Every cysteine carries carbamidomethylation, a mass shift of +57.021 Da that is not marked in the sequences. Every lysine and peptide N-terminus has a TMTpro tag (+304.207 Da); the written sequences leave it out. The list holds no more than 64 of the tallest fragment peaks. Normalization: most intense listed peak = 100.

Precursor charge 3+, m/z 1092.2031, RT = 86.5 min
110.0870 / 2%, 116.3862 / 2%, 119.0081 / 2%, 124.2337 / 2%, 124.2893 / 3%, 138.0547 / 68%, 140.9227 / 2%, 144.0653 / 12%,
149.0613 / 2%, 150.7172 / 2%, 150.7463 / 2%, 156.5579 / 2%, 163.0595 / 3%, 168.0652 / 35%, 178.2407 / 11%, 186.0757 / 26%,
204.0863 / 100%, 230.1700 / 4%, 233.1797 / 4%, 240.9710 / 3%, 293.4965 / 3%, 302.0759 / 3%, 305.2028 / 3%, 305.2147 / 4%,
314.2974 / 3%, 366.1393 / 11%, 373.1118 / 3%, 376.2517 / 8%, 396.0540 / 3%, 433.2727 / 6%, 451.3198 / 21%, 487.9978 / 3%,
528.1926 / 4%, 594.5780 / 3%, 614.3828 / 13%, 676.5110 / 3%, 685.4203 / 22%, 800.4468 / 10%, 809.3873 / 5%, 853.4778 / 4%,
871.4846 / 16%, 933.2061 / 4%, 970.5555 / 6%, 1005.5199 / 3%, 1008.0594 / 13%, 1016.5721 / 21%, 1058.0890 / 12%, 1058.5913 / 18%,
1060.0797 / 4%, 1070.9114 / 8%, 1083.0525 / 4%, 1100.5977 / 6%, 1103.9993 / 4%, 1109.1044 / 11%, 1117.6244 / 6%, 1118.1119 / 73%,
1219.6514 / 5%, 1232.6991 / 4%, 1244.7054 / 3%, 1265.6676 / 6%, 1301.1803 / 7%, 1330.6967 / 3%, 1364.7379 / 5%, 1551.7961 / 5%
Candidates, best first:
  AGPNGTLFVADAYK, glycosylated (about 1241 Da of glycan, composition uncertain), taking the precursor as the M+1 isotope peak (prob. 90%)
Neutral mass: 3273.587 Da
Labelled peaks: 451.32 (y1 +K); 614.38 (y2 +Y); 685.42 (y3 +A); 800.45 (y4 +D); 871.48 (y5 +A); 970.56 (y6 +V); 1117.62 (y7 +F); 376.25 (b1 +A); 433.27 (b2 +G); 1232.70 (b10); 853.48 (y5-H2O); 1100.60 (y7-NH3); 1330.70 (b11-NH3); 138.05 (HexNAc fragment oxonium); 144.07 (HexNAc fragment oxonium); 168.07 (HexNAc-2H2O oxonium); 186.08 (HexNAc-H2O oxonium); 204.09 (HexNAc oxonium); 366.14 (HexHexNAc oxonium); 528.19 (Hex2HexNAc oxonium); 1016.57 (Y0(2+)); 1118.11 (Y1(2+)); 1219.65 (Y2(2+)); 305.21 (intact tag)

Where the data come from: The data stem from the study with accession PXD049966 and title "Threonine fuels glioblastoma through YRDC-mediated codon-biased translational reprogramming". Biological source: Homo sapiens. The sample: strain: GSC456; material: glioblastoma stem cells; health: glioblastoma; fraction: 04. Protein digestion was performed with trypsin. Instrument used: Orbitrap Fusion Lumos. Fragmentation used: HCD.